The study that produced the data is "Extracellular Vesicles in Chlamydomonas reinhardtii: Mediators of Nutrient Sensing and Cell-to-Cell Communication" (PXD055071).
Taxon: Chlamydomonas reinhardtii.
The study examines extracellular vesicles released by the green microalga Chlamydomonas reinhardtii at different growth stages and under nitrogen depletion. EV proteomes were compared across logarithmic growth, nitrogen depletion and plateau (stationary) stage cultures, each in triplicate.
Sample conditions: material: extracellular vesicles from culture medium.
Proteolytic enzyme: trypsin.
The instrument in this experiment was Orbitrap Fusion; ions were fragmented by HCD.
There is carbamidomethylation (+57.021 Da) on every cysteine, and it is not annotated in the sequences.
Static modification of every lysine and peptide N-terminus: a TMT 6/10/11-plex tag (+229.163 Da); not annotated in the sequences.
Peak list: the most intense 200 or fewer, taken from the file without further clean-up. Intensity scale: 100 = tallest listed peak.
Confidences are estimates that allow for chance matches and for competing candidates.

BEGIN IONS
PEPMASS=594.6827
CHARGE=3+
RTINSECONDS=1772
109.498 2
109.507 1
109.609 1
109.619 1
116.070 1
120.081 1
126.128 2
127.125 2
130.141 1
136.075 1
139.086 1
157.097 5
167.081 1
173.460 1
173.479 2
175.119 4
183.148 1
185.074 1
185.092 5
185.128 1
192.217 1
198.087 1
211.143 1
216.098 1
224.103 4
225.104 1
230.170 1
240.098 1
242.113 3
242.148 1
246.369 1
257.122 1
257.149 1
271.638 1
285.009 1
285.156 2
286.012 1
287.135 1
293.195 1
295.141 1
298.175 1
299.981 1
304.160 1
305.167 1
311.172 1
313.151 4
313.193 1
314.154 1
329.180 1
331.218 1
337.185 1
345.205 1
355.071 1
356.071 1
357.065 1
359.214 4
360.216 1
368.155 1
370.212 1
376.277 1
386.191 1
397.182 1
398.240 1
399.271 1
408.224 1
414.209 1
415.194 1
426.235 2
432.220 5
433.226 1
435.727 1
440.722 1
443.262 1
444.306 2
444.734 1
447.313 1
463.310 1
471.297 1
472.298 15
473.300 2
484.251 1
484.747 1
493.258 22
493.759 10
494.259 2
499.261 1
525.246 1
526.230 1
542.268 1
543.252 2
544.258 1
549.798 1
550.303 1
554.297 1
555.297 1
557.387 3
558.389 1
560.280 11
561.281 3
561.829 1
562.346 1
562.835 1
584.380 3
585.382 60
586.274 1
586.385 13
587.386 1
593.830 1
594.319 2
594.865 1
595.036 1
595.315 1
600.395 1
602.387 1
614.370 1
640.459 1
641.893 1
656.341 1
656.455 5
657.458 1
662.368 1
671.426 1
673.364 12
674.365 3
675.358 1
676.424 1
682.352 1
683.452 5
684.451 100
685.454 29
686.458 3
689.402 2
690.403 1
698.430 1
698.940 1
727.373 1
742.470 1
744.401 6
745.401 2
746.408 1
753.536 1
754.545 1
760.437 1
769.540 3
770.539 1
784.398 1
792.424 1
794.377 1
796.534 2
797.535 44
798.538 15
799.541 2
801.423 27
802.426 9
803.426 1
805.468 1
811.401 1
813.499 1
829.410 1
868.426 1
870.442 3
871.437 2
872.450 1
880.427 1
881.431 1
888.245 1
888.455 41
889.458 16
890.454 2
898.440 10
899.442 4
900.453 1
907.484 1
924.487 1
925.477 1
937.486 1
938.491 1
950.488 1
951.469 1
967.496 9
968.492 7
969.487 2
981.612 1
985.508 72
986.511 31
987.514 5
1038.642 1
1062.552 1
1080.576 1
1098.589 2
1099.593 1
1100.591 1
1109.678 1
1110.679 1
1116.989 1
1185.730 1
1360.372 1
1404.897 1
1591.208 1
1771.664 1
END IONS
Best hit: ELLVLPSGALQQER, near certain, 99%
Elemental formula: C76[13C]4H137N20[15N]O24; Calculated monoisotopic mass: 1781.0250 Da; Mass error: +0.7 ppm; Intensity explained: 89%; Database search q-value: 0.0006; Source protein: CUB domain-containing protein (CHLRE_02g094600v5, A0A2K3E1H0); Precursor neutral mass: 1781.026 Da
Peak identities:
b_4	684.451
y_9	985.508
b_3	585.382
b_5	797.535
y_8	888.455
y_9 M+1	986.511
b_4 M+1	685.454
y_7	801.423
y_9 2+	493.258
y_8 M+1	889.458
b_2	472.298
b_5 M+1	798.538
b_3 M+1	586.385
y_5	673.364
y_4	560.280
y_9 2+ M+1	493.759
y_9-H2O	967.496
y_7 M+1	802.426
y_9-H2O M+1	968.492
y_6	744.401
a_4	656.455
internal-PS-CO	157.097
internal-PS	185.092
y_9 M+2	987.514
y_3	432.220
internal-PSG-H2O	224.103
internal-PSGA	313.151
b_1	359.214
y_1	175.119
y_5 M+1	674.365
a_3	557.387
internal-PSG	242.113
b_4 M+2	686.458
y_4 M+1	561.281
a_5	769.540
y_8-H2O	870.442
b_2 M+1	473.300
y_6 M+1	745.401
y_10	1098.589
y_8 M+2	890.454
b_5 M+2	799.541
y_4-NH3	543.252
internal-PSGAL	426.235
y_9-H2O M+2	969.487
a_2	444.306
tag reporter	126.128
tag reporter	127.125
y_9 2+ M+2	494.259
tag reporter	130.141
y_2	304.160
y_10 2+	549.798
y_9-NH3 2+	484.747
b_9	1109.678
y_9-H2O 2+	484.251
b_3 M+2	587.386
y_4-H2O	542.268
y_7-NH3	784.398
y_7 M+2	803.426
y_3-NH3	415.194
internal-LQ	242.148
intact tag	230.170
a_4 M+1	657.458
y_5 2+	337.185
internal-PSGALQ	554.297
internal-PS-H2O	167.081
y_3 M+1	433.226
y_10 M+1	1099.593
a_5 M+1	770.539
y_10-H2O	1080.576
internal-PSGA M+1	314.154
b_9 M+1	1110.679
internal-LP-CO	183.148
y_8 2+	444.734
a_1	331.218
a_3 M+1	558.389
internal-LP	211.143
y_5-NH3	656.341
b_8	1038.642
b_7	981.612
y_10 2+ M+1	550.303
y_8-H2O 2+	435.727
internal-LPS	298.175
y_2-NH3	287.135
y_4-NH3 M+1	544.258
internal-LQQ	370.212
y_4-H2O 2+	271.638
internal-SGA	216.098
internal-PSG-H2O M+1	225.104
b_1 M+1	360.216
y_6-NH3	727.373
internal-SGAL	329.180
y_3-H2O	414.209
y_6 M+2	746.408
y_10 M+2	1100.591
internal-SGA-H2O	198.087
internal-PSGALQ M+1	555.297
y_2 M+1	305.167
internal-AL	185.128